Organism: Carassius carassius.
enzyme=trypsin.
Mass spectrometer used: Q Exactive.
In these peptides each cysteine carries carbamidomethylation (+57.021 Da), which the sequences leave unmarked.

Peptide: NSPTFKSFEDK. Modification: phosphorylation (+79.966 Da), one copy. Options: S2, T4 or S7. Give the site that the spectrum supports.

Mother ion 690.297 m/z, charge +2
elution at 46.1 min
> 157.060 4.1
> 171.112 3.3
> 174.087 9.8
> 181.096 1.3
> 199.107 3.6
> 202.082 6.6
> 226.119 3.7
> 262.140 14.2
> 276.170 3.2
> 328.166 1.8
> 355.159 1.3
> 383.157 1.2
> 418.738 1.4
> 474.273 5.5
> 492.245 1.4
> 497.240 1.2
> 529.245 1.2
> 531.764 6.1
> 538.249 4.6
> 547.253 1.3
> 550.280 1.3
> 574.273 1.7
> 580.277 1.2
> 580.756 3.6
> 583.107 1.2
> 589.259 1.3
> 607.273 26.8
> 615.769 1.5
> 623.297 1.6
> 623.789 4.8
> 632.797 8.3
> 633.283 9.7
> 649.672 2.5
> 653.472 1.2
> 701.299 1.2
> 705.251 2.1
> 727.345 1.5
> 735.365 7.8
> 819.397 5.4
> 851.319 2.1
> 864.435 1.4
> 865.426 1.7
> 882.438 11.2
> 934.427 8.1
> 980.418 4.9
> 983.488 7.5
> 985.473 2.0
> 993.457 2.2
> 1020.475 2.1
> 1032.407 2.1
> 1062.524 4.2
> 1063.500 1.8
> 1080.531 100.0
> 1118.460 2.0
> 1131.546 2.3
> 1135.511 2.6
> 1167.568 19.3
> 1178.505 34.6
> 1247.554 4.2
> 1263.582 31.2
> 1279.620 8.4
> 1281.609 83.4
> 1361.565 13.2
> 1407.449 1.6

Position of the modification: S7. Written out: NSPTFKS[Phospho]FEDK. Fits S7, not T4: b5 at 547.253, y5 at 705.251 and y7 at 980.418. b2 at 202.082, y7 at 980.418 and y9 at 1178.505: consistent with S7, not with S2.

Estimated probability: 0.99
Ion assignments:
mz,ion
262.140,y2
538.249,y4
705.251,y5
980.418,y7
1178.505,y9
633.283,y10 2+
202.082,b2
547.253,b5
1118.460,b9
607.273,y5-H3PO4
735.365,y6-H3PO4
882.438,y7-H3PO4
983.488,y8-H3PO4
492.245,y8-H3PO4 2+
1080.531,y9-H3PO4
580.756,y9-H2O 2+
1167.568,y10-H3PO4
1247.554,y10-H2O
383.157,b4-NH3
529.245,b5-H2O
1020.475,b9-H3PO4
1135.511,b10-H3PO4
174.087,a2
171.112,internal PT-CO
181.096,internal PT-H2O
199.107,internal PT
276.170,internal FK
474.273,internal PTFK